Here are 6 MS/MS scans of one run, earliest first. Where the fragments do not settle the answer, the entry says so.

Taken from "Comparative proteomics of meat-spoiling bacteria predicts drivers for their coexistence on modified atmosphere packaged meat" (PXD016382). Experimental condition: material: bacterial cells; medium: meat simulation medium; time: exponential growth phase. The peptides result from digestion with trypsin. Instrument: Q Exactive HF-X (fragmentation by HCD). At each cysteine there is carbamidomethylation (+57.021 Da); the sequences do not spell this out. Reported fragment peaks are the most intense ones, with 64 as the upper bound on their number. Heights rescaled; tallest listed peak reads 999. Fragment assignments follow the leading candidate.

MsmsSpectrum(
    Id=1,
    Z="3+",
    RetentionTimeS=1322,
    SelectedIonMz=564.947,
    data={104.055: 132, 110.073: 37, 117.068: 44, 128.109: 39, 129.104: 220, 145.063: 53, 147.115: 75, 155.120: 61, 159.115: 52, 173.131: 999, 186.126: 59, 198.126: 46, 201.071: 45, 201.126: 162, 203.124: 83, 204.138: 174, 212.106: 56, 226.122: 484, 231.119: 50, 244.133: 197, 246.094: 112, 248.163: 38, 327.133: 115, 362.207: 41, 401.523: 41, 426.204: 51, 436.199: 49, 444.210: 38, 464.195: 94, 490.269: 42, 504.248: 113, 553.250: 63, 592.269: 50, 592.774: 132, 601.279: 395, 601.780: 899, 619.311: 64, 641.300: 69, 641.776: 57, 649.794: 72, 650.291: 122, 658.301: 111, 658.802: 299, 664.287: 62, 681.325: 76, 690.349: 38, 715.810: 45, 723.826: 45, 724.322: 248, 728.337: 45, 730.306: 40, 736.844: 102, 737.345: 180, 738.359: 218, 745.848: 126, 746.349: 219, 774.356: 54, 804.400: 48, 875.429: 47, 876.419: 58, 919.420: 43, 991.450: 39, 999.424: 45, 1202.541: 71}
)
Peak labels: y1-H2O at 129.10, y1 at 147.12, a2 at 173.13, b2 at 201.13, y2 at 248.16, y3 at 362.21, b8++ at 444.21, y4 at 490.27, b11-H2O++ at 592.27, b11-H2O++ isotope at 592.77, b11++ at 601.28, b11++ isotope at 601.78, y5 at 619.31, y12++ at 681.33, y6 at 690.35, y13-H2O++ at 736.84, y13-NH3++ at 737.35, y13++ at 745.85, y13++ isotope at 746.35, y7 at 804.40, y8 at 919.42
Shortlist:
  SIEGKEQDNAEQNTK as its M+2 isotope [secure, 99%]
Protein's organism: Carnobacterium maltaromaticum | Observed mass: 1691.819 Da (M+2 peak)

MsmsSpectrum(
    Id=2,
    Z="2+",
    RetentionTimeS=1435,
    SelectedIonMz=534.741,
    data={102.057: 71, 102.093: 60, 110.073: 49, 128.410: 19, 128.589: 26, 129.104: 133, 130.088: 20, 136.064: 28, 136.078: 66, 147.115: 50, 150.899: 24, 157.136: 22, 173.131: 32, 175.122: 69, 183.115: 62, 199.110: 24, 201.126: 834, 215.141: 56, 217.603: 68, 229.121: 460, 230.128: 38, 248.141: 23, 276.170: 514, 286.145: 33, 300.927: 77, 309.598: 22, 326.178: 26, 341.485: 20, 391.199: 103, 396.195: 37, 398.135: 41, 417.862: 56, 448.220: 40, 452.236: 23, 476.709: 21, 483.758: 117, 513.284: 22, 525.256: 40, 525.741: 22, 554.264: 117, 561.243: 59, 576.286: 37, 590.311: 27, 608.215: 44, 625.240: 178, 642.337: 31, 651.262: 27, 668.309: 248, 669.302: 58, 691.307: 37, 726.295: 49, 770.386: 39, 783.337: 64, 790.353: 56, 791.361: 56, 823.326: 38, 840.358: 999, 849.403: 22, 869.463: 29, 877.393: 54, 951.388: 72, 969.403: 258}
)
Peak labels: imm(E) at 102.06, imm(Y) at 136.08, y1 at 175.12, a2 at 201.13, b2 at 229.12, y2 at 276.17, b3 at 286.15, y3 at 391.20, y4 at 554.26, y5 at 668.31, y6 at 783.34, y7-NH3 at 823.33, y7 at 840.36, y8-H2O at 951.39, y8 at 969.40
Shortlist:
  VEGN(deam)NYDTR [probable, 90%]
  VEGNN(deam)YDTR [outside chance, 5%]
Observed mass: 1067.467 Da

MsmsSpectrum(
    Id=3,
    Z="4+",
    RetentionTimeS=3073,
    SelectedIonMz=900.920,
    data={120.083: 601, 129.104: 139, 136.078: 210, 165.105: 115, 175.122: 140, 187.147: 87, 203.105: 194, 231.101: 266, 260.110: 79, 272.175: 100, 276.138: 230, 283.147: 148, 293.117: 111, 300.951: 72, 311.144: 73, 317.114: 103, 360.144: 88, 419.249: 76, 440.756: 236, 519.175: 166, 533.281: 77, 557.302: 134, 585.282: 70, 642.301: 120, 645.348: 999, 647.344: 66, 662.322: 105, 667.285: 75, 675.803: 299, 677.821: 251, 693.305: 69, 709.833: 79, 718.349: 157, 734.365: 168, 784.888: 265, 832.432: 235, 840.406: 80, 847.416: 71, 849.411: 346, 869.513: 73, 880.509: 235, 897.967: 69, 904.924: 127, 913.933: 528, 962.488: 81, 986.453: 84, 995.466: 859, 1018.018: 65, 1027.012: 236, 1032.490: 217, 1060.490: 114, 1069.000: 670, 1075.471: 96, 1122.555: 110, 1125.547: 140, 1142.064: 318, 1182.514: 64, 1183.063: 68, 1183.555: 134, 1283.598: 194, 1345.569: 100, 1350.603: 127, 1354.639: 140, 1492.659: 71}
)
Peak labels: imm(F) at 120.08, imm(Y) at 136.08, y1 at 175.12, internal ET-CO at 203.11, internal ET at 231.10, b2 at 276.14, internal FY-CO at 283.15, internal YE at 293.12, internal FY at 311.14, internal DSN at 317.11, internal EET at 360.14, y3 at 419.25, b4 at 533.28, y10++ at 585.28, y12++ at 642.30, y5 at 645.35, b5 at 662.32, b12-NH3++ at 667.29, b12++ at 675.80, y13++ at 677.82, y14++ at 734.37, y15++ at 784.89, b7 at 832.43, y16-H2O++ at 840.41, y16++ at 849.41, y17-H2O++ at 904.92, y17++ at 913.93, y18-H2O++ at 986.45, y18++ at 995.47, y9 at 1032.49, y19-NH3++ at 1060.49, y19++ at 1069.00, y20++ at 1125.55, y21++ at 1183.06, y21++ isotope at 1183.56, y12 at 1283.60, b12 at 1350.60, y13 at 1354.64
Shortlist:
  FQKEEGISDSNDLFYEETLAGGHGTNDPEMLR as its M+1 isotope [probable, 95%]
Protein's organism: Carnobacterium maltaromaticum | Observed mass: 3599.651 Da (M+1 peak)

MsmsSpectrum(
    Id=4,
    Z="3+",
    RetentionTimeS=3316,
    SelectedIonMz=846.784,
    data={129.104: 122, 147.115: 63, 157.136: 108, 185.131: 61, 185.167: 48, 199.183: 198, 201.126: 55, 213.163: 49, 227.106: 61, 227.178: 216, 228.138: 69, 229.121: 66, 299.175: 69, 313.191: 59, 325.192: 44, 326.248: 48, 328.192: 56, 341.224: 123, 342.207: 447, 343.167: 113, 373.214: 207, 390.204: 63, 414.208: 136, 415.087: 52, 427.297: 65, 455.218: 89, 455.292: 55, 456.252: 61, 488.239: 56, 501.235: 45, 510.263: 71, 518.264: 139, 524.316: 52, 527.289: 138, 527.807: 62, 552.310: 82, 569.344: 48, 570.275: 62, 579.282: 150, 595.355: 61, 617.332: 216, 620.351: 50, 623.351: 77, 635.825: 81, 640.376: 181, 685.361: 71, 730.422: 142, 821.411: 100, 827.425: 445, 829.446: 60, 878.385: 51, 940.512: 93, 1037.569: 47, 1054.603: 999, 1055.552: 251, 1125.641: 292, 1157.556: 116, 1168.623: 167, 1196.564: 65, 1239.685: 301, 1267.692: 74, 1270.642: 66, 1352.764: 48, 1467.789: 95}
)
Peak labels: y1-H2O at 129.10, y1 at 147.12, a2 at 157.14, b2 at 185.13, internal IVL at 326.25, internal VLD at 328.19, internal EIV at 342.21, y3 at 373.21, internal DLPE at 455.22, internal EIVL at 455.29, y4 at 488.24, internal KENE at 501.24, b10-H2O++ at 570.28, b10++ at 579.28, b11++ at 635.83, b6 at 685.36, y7 at 827.43, y8 at 940.51, b10 at 1157.56, y10 at 1168.62, y11 at 1267.69, b11 at 1270.64
Shortlist:
  IAKENENQTEIVLDLPEIDPEK as its M+1 isotope [probable, 90%]
Protein's organism: Carnobacterium maltaromaticum | Observed mass: 2537.330 Da (M+1 peak)

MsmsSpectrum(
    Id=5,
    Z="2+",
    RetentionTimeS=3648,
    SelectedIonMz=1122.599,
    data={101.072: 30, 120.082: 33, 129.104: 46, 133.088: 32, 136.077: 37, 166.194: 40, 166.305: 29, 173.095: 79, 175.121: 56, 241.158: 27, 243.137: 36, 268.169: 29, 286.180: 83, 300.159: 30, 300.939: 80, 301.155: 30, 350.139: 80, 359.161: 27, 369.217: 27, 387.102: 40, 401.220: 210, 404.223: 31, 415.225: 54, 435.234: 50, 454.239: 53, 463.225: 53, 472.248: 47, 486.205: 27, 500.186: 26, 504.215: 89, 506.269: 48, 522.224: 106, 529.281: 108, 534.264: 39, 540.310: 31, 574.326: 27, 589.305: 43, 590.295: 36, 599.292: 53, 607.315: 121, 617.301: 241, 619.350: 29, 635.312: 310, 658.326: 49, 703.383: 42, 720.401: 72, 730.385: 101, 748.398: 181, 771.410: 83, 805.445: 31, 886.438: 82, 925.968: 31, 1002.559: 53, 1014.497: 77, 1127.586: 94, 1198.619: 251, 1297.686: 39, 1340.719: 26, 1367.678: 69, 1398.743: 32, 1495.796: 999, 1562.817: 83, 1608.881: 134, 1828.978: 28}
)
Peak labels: imm(Q) at 101.07, imm(Y) at 136.08, b2 at 173.10, y1 at 175.12, internal IE at 243.14, b3-H2O at 268.17, b3 at 286.18, internal IEG at 300.16, internal EGY at 350.14, internal PTVA at 369.22, y3 at 401.22, b4 at 415.23, b5-H2O at 454.24, internal IEGY at 463.23, b5 at 472.25, y4 at 529.28, a6 at 607.32, b6-H2O at 617.30, b6 at 635.31, y5 at 658.33, a7 at 720.40, b7-H2O at 730.39, b7 at 748.40, y6 at 771.41, y7 at 886.44, y8 at 1014.50, y9 at 1127.59, y10 at 1198.62, y11 at 1297.69, b13-NH3 at 1340.72, y12 at 1398.74, y13 at 1495.80, y14 at 1608.88, y16 at 1828.98
Shortlist:
  TAIEGYLPTVALQDLEQPER as its M+1 isotope [secure, 99%]
Protein's organism: Carnobacterium maltaromaticum | Observed mass: 2243.183 Da (M+1 peak)

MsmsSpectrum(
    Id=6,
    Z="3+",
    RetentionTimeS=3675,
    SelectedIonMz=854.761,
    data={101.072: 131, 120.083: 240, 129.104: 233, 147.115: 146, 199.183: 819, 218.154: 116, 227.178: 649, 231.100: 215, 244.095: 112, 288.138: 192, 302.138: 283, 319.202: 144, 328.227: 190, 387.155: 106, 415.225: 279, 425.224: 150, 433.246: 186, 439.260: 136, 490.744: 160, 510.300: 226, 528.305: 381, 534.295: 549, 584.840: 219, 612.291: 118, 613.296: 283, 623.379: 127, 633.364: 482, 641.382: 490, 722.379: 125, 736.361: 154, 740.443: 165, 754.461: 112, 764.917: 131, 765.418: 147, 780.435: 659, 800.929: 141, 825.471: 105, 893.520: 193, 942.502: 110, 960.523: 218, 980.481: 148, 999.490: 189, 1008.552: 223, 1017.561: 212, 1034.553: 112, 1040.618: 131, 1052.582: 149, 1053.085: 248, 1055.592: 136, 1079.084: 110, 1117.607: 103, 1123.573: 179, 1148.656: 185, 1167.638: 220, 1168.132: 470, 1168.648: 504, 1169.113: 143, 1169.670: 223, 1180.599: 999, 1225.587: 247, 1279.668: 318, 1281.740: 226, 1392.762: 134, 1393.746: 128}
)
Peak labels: imm(F) at 120.08, y1-H2O at 129.10, y1 at 147.12, y2 at 218.15, b7++ at 425.22, b4 at 439.26, b8++ at 490.74, y10++ at 613.30, y6 at 722.38, b8 at 980.48, y8 at 999.49, y10 at 1225.59
Shortlist:
  LPLDCHLMIENPENYIEDFAK as its M+1 isotope [favoured, 80%]
Observed mass: 2561.261 Da (M+1 peak)